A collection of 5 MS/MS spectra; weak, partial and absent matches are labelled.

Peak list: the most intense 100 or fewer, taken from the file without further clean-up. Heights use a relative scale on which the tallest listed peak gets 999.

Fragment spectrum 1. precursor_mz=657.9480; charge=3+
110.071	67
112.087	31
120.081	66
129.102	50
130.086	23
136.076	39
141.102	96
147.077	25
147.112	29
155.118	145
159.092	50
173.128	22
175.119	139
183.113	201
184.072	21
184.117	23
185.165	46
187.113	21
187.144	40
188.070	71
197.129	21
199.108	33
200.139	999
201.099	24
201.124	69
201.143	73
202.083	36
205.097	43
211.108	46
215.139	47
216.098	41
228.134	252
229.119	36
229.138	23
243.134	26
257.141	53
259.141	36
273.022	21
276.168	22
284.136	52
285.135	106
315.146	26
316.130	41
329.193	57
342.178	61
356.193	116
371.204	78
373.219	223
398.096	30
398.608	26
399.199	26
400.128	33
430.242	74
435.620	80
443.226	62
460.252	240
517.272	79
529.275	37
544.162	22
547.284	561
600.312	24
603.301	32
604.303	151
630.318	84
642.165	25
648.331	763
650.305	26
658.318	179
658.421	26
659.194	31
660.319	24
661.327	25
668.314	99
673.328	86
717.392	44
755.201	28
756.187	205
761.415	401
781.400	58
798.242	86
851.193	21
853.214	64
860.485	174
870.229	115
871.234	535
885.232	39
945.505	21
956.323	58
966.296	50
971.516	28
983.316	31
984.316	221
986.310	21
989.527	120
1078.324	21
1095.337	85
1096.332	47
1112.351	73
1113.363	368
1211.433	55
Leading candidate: NINMDNDLEVLTSSPTR plus an iron(III) ion in place of three protons (+52.911 Da), site not determined (90%)
Assignments:
200.139: a2
648.331: y6
547.284: y5
761.415: y7
228.134: b2
460.252: y4
373.219: y3
860.485: y8
175.119: y1
989.527: y9
356.193: y3-NH3
870.229: b7
1095.337: b9-NH3
630.318: y6-H2O
201.143: a2 M+1
1112.351: b9
201.124: DL-CO internal
443.226: y4-NH3
342.178: b3
1211.433: b10
215.139: LT internal
1096.332: b9-NH3 M+1
211.108: b2-NH3
187.144: LT-CO internal
529.275: y5-H2O
259.141: y2-NH3
229.119: DL internal
199.108: PT internal
983.316: b8
112.087: imm(R-NH3)
971.516: y9-H2O
755.201: b6
243.134: LE internal
600.312: y11-H2O^2
229.138: b2 M+1
276.168: y2
197.129: LT-H2O internal
187.113: y3^2

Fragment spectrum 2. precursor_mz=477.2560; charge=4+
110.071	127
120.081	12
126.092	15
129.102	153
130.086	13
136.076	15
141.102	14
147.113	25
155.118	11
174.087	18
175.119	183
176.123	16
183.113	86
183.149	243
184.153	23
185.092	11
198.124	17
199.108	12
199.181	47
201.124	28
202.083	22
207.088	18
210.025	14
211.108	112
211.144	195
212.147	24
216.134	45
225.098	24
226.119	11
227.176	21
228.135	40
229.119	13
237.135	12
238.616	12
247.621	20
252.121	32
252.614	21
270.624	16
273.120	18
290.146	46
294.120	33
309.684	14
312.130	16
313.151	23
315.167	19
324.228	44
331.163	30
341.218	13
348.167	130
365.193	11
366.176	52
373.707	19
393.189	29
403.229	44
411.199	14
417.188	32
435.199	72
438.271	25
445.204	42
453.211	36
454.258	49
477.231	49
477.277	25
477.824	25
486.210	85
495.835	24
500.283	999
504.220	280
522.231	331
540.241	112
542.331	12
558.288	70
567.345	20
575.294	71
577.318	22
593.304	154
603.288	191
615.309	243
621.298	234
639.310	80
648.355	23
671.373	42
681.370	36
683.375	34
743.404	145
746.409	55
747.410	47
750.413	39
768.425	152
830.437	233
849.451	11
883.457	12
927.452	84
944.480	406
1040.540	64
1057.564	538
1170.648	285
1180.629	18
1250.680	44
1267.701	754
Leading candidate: [Acetyl]-SVHSSVPLLNSKDPIDR (80%) / something unlisted (20%)
Assignments:
500.283: y4
1267.701: y11
1057.564: y9
944.480: y8
522.231: b5-H2O
1170.648: y10
183.149: PL-CO internal
615.309: y5
621.298: b6-H2O
830.437: y7
211.144: PL internal
175.119: y1
743.404: y6
348.167: b3-H2O
110.071: imm(H)
540.241: b5
211.108: b2-H2O
927.452: y8-NH3
639.310: b6
435.199: b4-H2O
1040.540: y9-NH3
366.176: b3
199.181: LL-CO internal
290.146: y2
216.134: SK internal
403.229: y3
324.228: PLL internal
1250.680: y11-NH3
445.204: NSKD internal
228.135: LN internal
453.211: b4
294.120: HSS-H2O internal
331.163: SKD internal
201.124: a2
438.271: PLLN internal
225.098: HS internal
212.147: PL internal M+1
313.151: SKD-H2O internal
184.153: PL-CO internal M+1
577.318: y10-NH3^2
202.083: NS internal
227.176: LL internal
315.167: LNS internal
273.120: y2-NH3
174.087: NS-CO internal
207.088: HS-H2O internal
198.124: SK-H2O internal
270.624: b5^2
176.123: y1 M+1
312.130: HSS internal
411.199: VHSS internal
341.218: LLN internal
229.119: b2
237.135: VH internal
849.451: b8

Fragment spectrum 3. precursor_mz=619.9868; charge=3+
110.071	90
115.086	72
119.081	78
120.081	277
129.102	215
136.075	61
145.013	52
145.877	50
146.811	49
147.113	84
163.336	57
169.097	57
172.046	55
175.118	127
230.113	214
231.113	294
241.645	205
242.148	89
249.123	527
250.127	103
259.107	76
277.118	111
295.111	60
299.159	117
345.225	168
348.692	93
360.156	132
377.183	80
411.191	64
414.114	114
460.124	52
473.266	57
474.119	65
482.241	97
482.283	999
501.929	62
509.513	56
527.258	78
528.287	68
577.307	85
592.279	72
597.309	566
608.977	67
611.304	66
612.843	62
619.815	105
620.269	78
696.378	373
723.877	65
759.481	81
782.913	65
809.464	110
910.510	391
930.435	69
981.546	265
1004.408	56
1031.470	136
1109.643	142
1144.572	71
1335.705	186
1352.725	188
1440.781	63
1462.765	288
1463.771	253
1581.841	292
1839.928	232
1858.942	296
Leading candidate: EFTQQN[Deamidated]KATLVDHGIR (95%) / EFTQQ[Deamidated]NKATLVDHGIR (5%)
Formula: C80H128N24O27
Calculated monoisotopic mass: 1856.9381 Da
Assignments, assuming the first:
482.283: y4
597.309: y5
249.123: a2
910.510: y8
696.378: y6
1581.841: y14
1462.765: y13-H2O
120.081: imm(F)
981.546: y9
1463.771: y13-H2O M+1
230.113: TQ internal
241.645: y4^2
1352.725: y12
1335.705: y12-NH3
345.225: y3
1109.643: y10
1031.470: b9-H2O
360.156: b3-H2O
175.118: y1
299.159: y5^2
277.118: b2
809.464: y7
250.127: a2 M+1
348.692: y6^2
110.071: imm(H)
242.148: y4^2 M+1
377.183: FTQ internal
259.107: b2-H2O
1144.572: b10-H2O
930.435: b8-H2O
782.913: y14-NH3^2
612.843: y11^2

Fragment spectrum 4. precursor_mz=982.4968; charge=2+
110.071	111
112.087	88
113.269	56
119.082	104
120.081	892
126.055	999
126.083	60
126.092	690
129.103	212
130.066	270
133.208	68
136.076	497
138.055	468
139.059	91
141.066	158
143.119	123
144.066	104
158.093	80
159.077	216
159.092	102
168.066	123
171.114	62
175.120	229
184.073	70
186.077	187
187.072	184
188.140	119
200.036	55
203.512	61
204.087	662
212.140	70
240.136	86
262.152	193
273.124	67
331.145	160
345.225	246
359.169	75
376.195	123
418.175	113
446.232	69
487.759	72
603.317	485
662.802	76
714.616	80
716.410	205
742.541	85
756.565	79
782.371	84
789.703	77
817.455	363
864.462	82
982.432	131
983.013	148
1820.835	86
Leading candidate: KWTNDLGSNMTIGAVNSR (90%)
Formula: C82H134N26O28S
Calculated monoisotopic mass: 1962.9582 Da
Assignments:
603.317: y6
817.455: y8
175.120: y1
716.410: y7
262.152: y2
376.195: y3
159.092: imm(W)
112.087: imm(R-NH3)
158.093: y1-NH3
359.169: y3-NH3

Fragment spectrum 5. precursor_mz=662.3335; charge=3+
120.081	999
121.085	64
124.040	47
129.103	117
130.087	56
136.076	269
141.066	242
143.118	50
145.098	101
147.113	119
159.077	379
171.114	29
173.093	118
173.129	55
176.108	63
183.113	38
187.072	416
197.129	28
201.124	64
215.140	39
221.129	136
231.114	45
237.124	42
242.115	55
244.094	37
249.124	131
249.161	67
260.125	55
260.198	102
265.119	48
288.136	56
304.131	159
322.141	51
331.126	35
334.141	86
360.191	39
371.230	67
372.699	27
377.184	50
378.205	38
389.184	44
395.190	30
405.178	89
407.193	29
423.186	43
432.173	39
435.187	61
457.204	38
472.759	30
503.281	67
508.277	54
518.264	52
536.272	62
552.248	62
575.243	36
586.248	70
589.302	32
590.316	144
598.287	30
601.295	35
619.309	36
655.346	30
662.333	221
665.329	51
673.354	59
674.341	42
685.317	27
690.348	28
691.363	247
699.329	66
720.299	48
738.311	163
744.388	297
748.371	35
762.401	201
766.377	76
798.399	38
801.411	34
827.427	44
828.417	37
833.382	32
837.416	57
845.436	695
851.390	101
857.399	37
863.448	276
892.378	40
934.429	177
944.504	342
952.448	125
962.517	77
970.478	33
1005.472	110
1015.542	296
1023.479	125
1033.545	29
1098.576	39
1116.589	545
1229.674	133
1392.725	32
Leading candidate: unidentified

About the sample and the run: Sample species: Homo sapiens. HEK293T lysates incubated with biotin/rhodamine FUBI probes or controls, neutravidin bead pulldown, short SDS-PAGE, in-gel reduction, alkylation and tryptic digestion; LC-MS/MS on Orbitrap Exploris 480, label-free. Digestion of the proteins employed trypsin. Run on Orbitrap Exploris 480. The software merged each recognised isotope cluster into one peak at charge 1.